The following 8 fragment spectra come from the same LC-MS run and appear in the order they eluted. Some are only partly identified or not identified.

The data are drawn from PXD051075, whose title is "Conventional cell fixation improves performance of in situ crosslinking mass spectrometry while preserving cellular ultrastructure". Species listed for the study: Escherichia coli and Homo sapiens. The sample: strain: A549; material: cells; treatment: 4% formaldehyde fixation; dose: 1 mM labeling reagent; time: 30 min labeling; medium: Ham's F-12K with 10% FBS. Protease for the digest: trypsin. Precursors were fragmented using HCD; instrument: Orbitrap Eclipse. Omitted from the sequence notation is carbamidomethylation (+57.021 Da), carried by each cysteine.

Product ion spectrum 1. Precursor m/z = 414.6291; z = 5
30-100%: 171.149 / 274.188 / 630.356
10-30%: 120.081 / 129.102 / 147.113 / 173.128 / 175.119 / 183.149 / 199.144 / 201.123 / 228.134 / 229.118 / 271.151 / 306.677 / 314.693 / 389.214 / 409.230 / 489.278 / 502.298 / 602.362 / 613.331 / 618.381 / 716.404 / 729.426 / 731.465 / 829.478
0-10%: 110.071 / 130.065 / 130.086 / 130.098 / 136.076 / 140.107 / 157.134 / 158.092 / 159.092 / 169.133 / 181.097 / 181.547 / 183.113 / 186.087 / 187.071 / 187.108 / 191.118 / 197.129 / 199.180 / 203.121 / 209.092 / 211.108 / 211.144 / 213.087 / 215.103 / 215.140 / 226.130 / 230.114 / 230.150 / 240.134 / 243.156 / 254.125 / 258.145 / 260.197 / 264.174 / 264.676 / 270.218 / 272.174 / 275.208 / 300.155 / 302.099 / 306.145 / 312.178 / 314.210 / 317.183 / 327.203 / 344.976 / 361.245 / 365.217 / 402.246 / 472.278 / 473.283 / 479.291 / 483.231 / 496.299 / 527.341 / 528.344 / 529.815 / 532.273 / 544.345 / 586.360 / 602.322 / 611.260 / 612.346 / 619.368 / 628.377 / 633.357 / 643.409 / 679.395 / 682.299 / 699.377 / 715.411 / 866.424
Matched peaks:
| m/z | ion |
|---|---|
| 175.119 | y1 +R |
| 312.178 | y2 +H |
| 496.299 | y3 +K[Propionyl] |
| 633.357 | y4 +H |
| 317.183 | y4^2 |
| 829.478 | y6 +PV |
| 479.291 | y7^2 +K |
| 529.815 | y8^2 +T |
| 586.360 | y9^2 +I |
| 679.395 | y10^2 +W |
| 271.151 | b2 +RN |
| 483.231 | b4 +PD |
| 158.092 | y1-NH3 |
| 254.125 | b2-NH3 |
| 243.156 | a2 |
| 110.071 | Imm-H |
| 159.092 | Imm-W |
Best match: RNPDTQWITKPVHK[Propionyl]HR
Confidence: high, 90%
Bond coverage: 11 of 15; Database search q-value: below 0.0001; Measured neutral mass: 2068.109 Da; Order not fixed by the main ion series: R1-N2, P3-D4, T5-Q6, P11-V12

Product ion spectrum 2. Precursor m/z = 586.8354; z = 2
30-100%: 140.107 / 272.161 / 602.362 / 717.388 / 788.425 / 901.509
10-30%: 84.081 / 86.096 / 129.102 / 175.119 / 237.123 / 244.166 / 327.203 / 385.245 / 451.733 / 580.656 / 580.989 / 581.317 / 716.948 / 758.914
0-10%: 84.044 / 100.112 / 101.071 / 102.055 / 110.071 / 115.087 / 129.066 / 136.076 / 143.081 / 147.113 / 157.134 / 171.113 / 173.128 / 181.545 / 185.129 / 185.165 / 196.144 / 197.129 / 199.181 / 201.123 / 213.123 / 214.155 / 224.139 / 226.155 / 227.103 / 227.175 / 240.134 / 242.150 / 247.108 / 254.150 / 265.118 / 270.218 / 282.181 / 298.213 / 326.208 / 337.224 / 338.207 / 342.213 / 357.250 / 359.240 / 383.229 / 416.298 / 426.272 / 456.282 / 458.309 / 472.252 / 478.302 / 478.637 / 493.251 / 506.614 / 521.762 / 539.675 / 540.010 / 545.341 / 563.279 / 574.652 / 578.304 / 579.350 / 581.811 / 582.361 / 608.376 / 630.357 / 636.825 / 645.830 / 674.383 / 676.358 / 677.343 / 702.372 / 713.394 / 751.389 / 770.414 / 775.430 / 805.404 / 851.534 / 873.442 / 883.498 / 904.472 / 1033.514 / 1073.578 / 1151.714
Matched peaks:
| m/z | ion |
|---|---|
| 175.119 | y1 +R |
| 359.240 | y2 +K[Propionyl] |
| 458.309 | y3 +V |
| 545.341 | y4 +S |
| 602.362 | y5 +G |
| 717.388 | y6 +D |
| 788.425 | y7 +A |
| 901.509 | y8 +I |
| 272.161 | b2 +SK[Propionyl] |
| 385.245 | b3 +I |
| 456.282 | b4 +A |
| 342.213 | y2-NH3 |
| 770.414 | y7-H2O |
| 883.498 | y8-H2O |
| 254.150 | b2-H2O |
| 244.166 | a2 |
| 357.250 | a3 |
| 157.134 | int IA-CO |
| 185.129 | int IA |
| 270.218 | int K[Propionyl]I-CO |
| 298.213 | int K[Propionyl]I |
| 86.096 | Imm-L/I |
Best match: SK[Propionyl]IADGSVK[Propionyl]R
Confidence: high, 90%
Bond coverage: 8 of 9; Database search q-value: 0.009; Measured neutral mass: 1171.656 Da; Order not fixed by the main ion series: S1-K2

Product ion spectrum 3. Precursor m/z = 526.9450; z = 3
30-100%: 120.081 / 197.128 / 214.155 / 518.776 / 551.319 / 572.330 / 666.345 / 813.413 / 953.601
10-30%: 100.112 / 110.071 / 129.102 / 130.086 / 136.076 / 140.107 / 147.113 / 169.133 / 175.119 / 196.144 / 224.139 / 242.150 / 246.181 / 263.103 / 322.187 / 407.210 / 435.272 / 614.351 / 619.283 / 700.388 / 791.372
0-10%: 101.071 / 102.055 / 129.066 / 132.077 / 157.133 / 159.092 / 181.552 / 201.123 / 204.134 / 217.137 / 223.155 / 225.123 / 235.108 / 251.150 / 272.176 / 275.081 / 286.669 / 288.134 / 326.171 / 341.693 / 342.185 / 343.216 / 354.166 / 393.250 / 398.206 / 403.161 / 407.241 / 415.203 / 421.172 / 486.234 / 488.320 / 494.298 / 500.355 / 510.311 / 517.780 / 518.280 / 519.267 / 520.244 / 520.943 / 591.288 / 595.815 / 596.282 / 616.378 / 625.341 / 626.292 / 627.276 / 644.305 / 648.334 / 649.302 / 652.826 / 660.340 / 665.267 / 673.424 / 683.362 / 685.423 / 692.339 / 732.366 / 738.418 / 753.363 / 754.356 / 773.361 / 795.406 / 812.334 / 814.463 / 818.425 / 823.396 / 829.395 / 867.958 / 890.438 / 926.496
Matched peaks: -
Best match: unidentified
Measured neutral mass: 1577.813 Da

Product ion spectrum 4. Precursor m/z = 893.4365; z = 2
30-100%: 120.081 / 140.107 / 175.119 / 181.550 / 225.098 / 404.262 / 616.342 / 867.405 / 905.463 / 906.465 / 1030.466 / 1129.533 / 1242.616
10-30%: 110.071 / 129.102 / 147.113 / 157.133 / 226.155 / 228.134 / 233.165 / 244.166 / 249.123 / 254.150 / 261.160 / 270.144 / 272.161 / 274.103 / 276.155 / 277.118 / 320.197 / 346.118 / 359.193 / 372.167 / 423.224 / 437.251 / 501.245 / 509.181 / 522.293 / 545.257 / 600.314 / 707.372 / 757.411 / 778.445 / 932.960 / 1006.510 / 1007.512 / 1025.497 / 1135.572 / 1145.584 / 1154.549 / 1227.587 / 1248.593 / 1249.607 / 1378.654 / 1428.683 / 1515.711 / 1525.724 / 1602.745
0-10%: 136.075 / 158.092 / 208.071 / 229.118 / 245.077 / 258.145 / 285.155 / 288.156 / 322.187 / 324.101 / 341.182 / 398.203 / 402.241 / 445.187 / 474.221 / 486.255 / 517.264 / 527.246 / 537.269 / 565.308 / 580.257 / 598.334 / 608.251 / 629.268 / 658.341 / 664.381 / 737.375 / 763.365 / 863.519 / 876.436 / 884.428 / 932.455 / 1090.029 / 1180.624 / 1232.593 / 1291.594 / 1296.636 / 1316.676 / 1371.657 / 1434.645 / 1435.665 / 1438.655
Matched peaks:
| m/z | ion |
|---|---|
| 175.119 | y1 +R |
| 501.245 | y3 +YY |
| 600.314 | y4 +V |
| 737.375 | y5 +H |
| 905.463 | y7 +PA |
| 1006.510 | y8 +T |
| 1249.607 | y10 +NQ[Deamidated] |
| 1378.654 | y11 +E |
| 1525.724 | y12 +F |
| 763.365 | y12^2 |
| 261.160 | b2 +FL |
| 537.269 | b4 +FE |
| 158.092 | y1-NH3 |
| 233.165 | a2 |
| 884.428 | parent-H2O^2 |
| 270.144 | int TPA |
| 110.071 | Imm-H |
| 120.081 | Imm-F |
| 136.075 | Imm-Y |
| 1007.512 | y8 13C |
Best match: FLFENQ[Deamidated]TPAHVYYR
Confidence: low, 55%
Could also be: FLFEN[Deamidated]QTPAHVYYR (low, 40%)
The site of the modification is ambiguous.
Measured neutral mass: 1784.858 Da

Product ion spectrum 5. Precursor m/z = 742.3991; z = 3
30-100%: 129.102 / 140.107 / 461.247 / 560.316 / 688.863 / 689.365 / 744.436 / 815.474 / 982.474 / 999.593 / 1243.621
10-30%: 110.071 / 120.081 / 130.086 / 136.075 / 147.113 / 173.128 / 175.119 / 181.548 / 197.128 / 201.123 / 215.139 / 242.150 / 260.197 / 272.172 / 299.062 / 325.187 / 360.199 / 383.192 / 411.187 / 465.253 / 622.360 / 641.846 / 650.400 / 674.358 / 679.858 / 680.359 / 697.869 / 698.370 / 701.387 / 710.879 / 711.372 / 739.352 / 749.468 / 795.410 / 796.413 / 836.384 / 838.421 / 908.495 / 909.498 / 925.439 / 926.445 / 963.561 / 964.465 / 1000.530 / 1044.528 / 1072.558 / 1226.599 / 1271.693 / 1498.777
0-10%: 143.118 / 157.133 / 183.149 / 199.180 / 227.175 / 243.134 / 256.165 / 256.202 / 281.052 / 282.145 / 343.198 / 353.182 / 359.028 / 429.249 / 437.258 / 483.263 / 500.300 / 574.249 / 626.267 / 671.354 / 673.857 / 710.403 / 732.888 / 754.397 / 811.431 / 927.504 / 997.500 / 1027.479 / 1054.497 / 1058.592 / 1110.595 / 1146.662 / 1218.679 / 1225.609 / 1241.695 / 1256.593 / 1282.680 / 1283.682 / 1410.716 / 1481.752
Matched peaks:
| m/z | ion |
|---|---|
| 175.119 | y1 +R |
| 360.199 | y3 +GQ |
| 461.247 | y4 +T |
| 560.316 | y5 +V |
| 744.436 | y6 +K[Propionyl] |
| 815.474 | y7 +A |
| 999.593 | y8 +K[Propionyl] |
| 500.300 | y8^2 |
| 1146.662 | y9 +F |
| 622.360 | y10^2 +P |
| 626.267 | b6 |
| 739.352 | b7 +I |
| 838.421 | b8 +V |
| 982.474 | b10 +GS |
| 1226.599 | b12 +PF |
| 1410.716 | b13 +K[Propionyl] |
| 1481.752 | b14 +A |
| 964.465 | b10-H2O |
| 429.249 | int PFK[Propionyl] |
| 110.071 | Imm-H |
| 120.081 | Imm-F |
| 136.075 | Imm-Y |
Best match: YGGPNHIVGSPFK[Propionyl]AK[Propionyl]VTGQR
Confidence: high, 90%
Bond coverage: 12 of 19; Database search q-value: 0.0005; Measured neutral mass: 2224.175 Da; Order not fixed by the main ion series: Y1-H6, G9-S10, G18-Q19

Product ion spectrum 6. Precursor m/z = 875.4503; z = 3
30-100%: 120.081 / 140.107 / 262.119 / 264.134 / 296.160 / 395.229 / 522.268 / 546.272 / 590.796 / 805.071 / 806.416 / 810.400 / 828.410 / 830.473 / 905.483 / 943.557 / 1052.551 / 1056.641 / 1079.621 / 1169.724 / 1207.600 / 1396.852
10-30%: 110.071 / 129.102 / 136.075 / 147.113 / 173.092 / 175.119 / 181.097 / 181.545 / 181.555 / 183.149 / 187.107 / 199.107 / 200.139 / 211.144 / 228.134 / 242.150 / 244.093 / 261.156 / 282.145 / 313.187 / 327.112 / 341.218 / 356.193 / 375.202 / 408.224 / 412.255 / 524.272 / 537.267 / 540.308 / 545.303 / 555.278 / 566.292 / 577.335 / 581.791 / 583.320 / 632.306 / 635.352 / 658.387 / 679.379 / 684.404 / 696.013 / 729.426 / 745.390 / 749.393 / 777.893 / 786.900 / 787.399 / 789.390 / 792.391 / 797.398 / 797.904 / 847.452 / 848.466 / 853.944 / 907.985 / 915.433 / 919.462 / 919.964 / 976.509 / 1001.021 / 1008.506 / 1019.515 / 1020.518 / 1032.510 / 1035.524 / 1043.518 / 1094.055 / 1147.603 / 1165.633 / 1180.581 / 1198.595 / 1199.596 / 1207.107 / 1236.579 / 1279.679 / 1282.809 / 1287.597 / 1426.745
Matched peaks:
| m/z | ion |
|---|---|
| 147.113 | y1 +K |
| 261.156 | y2 +N |
| 408.224 | y3 +F |
| 522.268 | y4 +N |
| 635.352 | y5 +L |
| 749.393 | y6 +N |
| 375.202 | y6^2 |
| 806.416 | y7 +G |
| 905.483 | y8 +V |
| 1052.551 | y9 +F |
| 1165.633 | y10 +L |
| 583.320 | y10^2 |
| 1279.679 | y11 +N |
| 1426.745 | y12 +F |
| 313.187 | b2 +QK[Propionyl] |
| 412.255 | b3 +V |
| 828.410 | b7 |
| 1198.595 | b11 |
| 786.900 | b14^2 +FNL |
| 129.102 | y1-H2O |
| 789.390 | y7-NH3 |
| 1035.524 | y9-NH3 |
| 296.160 | b2-NH3 |
| 395.229 | b3-NH3 |
| 524.272 | b4-NH3 |
| 810.400 | b7-H2O |
| 1008.506 | b9-H2O |
| 555.278 | b10-H2O^2 |
| 1180.581 | b11-H2O |
| 590.796 | b11-H2O^2 |
| 777.893 | b14-H2O^2 |
| 632.306 | int PTTAFN |
| 120.081 | Imm-F |
| 787.399 | b14^2 13C |
| 1199.596 | b11 13C |
Best match: QK[Propionyl]VEGTEPTTAFNLFVGNLNFNK
Confidence: high, 90%
Bond coverage: 15 of 22; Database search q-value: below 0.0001; Measured neutral mass: 2623.329 Da; Order not fixed by the main ion series: Q1-K2, E4-E7, P8-A11

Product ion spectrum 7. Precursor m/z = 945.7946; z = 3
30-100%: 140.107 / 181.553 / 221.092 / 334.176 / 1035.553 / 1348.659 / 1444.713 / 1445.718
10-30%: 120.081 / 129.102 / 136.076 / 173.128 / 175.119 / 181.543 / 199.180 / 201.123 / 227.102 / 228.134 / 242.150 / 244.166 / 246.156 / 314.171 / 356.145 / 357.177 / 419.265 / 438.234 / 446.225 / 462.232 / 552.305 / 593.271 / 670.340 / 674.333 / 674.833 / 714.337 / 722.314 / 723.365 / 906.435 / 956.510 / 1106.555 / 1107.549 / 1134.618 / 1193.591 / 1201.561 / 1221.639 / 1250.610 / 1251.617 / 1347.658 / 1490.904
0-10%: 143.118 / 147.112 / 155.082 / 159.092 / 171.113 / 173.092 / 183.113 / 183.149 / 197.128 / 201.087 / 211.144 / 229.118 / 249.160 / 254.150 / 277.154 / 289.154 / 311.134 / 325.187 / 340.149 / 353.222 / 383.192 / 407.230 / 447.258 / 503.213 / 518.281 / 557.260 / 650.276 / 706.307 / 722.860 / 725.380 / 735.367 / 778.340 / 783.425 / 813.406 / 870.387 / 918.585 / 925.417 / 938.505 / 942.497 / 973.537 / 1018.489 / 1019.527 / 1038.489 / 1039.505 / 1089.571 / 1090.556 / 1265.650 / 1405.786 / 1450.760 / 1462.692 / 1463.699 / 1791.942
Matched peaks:
| m/z | ion |
|---|---|
| 175.119 | y1 +R |
| 246.156 | y2 +A |
| 462.232 | y4 +TD |
| 593.271 | y5 +M |
| 722.314 | y6 +E |
| 906.435 | y7 +K[Propionyl] |
| 1019.527 | y8 +L |
| 1106.555 | y9 +S |
| 1193.591 | y10 +S |
| 1250.610 | y11 +G |
| 1347.658 | y12 +P |
| 674.333 | y12^2 |
| 1462.692 | y13 +D |
| 201.087 | b2 +AE |
| 314.171 | b3 +L |
| 557.260 | b5 +DQ |
| 670.340 | b6 +L |
| 783.425 | b7 +L |
| 173.092 | a2 |
| 120.081 | Imm-F |
| 674.833 | y12^2 13C |
| 1107.549 | y9 13C |
| 1251.617 | y11 13C |
| 1348.659 | y12 13C |
| 1463.699 | y13 13C |
Best match: AELDQLLSGFGLEDPGSSLK[Propionyl]EMTDAR
Confidence: high, 90%
Bond coverage: 17 of 25; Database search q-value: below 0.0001; Measured neutral mass: 2834.362 Da; Order not fixed by the main ion series: A1-E2, D4-Q5, S8-E13, T23-D24

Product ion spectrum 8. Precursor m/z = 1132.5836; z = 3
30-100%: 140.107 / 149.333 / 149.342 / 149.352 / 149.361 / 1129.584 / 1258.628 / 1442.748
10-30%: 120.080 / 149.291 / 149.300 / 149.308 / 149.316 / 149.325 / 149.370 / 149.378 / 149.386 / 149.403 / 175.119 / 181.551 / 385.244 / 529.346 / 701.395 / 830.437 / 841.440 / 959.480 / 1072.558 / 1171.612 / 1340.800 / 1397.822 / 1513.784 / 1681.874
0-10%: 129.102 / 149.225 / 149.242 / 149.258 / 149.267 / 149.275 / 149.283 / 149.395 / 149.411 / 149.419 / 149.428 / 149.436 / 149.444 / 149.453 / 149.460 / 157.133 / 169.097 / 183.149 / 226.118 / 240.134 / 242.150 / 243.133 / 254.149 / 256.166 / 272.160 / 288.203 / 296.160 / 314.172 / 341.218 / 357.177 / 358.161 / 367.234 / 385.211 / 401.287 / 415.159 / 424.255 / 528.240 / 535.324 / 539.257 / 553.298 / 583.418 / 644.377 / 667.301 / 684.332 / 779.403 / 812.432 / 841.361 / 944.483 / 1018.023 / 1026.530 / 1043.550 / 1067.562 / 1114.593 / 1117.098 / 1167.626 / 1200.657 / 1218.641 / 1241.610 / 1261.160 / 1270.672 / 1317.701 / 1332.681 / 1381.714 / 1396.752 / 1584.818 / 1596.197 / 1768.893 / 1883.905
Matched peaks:
| m/z | ion |
|---|---|
| 175.119 | y1 +R |
| 288.203 | y2 +L |
| 401.287 | y3 +I |
| 529.346 | y4 +Q |
| 644.377 | y5 +D |
| 701.395 | y6 +G |
| 830.437 | y7 +E |
| 959.480 | y8 +E |
| 1072.558 | y9 +L |
| 1129.584 | y10 +G |
| 1258.628 | y11 +E |
| 1442.748 | y12 +K[Propionyl] |
| 1513.784 | y13 +A |
| 1584.818 | y14 +A |
| 1681.874 | y15 +P |
| 841.440 | y15^2 |
| 1768.893 | y16 +S |
| 242.150 | b3 +LAG |
| 528.240 | b6 +GND |
| 684.332 | b8 +VG |
| 944.483 | b10 +IF |
| 1043.550 | b11 +V |
| 1114.593 | b12 +A |
| 1171.612 | b13 +G |
| 1270.672 | b14 +V |
| 812.432 | y7-H2O |
| 1241.610 | y11-NH3 |
| 667.301 | b8-NH3 |
| 779.403 | b9-H2O |
| 1026.530 | b11-NH3 |
| 157.133 | a2 |
| 240.134 | int PAA |
| 341.218 | int AGVL |
| 357.177 | int DQI |
| 358.161 | int LED |
| 385.211 | int AK[Propionyl]E |
| 424.255 | int PAAK[Propionyl] |
| 553.298 | int PAAK[Propionyl]E |
| 120.080 | Imm-F |
Best match: LAGGNDVGIFVAGVLEDSPAAK[Propionyl]EGLEEGDQILR
Confidence: high, 90%
Bond coverage: 24 of 32; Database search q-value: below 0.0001; Measured neutral mass: 3394.729 Da; Order not fixed by the main ion series: L1-G3, G4-D6, V7-G8, I9-F10, L15-D17